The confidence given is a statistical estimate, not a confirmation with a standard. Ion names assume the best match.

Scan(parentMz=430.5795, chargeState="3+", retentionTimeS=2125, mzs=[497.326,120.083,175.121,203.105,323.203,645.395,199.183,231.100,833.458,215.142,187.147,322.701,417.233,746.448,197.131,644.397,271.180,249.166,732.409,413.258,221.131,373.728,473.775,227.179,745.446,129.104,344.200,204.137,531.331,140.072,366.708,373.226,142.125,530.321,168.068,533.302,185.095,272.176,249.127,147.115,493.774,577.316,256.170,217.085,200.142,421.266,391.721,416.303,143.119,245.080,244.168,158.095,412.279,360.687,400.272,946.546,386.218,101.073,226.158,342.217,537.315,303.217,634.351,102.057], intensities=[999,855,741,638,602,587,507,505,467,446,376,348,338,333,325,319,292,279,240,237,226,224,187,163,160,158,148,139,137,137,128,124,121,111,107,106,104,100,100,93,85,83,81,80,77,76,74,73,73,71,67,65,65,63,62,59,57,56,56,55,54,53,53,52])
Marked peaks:
m/z 175.12: y1 +R
m/z 303.22: y2 +K
m/z 416.30: y3 +I
m/z 531.33: y4 +D
m/z 732.41: y6 +SN
m/z 366.71: y6 2+
m/z 833.46: y7 +T
m/z 417.23: y7 2+
m/z 946.55: y8 +L
m/z 473.78: y8 2+
m/z 530.32: y9 2+ +L
m/z 231.10: b2 +TE
m/z 158.10: y1-NH3
m/z 200.14: y3-NH3 2+
m/z 203.11: a2
m/z 102.06: E immonium
Best hit: TELLTSNDIKR
Estimated probability: 0.99
Other possibilities: n/a
Mods: none; Molecular formula: C54H96N16O20; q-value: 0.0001; Stretches of unproven order: T1-E2, S6-N7

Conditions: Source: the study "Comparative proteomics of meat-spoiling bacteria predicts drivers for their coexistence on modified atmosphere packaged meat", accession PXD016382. Sample details: material: bacterial cells; medium: meat simulation medium; time: exponential growth phase. The proteins underwent trypsin digestion. Acquired on Q Exactive HF-X with HCD.